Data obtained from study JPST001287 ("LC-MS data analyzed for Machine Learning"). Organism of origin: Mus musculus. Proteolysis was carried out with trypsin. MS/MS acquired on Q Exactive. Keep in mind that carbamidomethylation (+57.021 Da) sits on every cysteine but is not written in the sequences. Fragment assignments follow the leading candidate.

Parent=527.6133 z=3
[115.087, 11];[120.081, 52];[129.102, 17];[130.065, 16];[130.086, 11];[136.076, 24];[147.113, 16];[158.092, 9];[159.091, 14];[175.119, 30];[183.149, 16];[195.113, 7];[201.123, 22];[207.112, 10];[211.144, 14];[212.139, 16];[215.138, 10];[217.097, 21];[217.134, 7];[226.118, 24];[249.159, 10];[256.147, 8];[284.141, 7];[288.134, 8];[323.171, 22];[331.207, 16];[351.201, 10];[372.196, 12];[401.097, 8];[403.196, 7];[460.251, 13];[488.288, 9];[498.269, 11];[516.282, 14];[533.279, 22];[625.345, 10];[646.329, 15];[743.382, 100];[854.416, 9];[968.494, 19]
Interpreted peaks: 175.119 (y1); 331.207 (y3); 460.251 (y4); 646.329 (y5); 743.382 (y6); 372.196 (y6 2+); 968.494 (y8); 533.279 (y9 2+); 403.196 (b4); 516.282 (b5); 158.092 (y1-NH3); 854.416 (y7-NH3); 217.097 (b2-H2O); 288.134 (b3-H2O); 498.269 (b5-H2O); 207.112 (a2); 488.288 (a5); 183.149 (PL-CO internal); 195.113 (PP internal); 211.144 (PL internal); 226.118 (PQ internal); 284.141 (PW internal); 323.171 (PPQ internal); 120.081 (imm. F); 159.091 (imm. W)
ID: FSAPLPPQPWEGVR
Match confidence: secure, 99%
Modified residues: none
Calculated monoisotopic mass: 1579.8147 Da
Precursor error: +2.1 ppm
Bonds covered: 8 of 13
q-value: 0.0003
Neutral mass: 1579.818 Da
Residues the ladder does not order: F1-P4, P7-Q8, G12-V13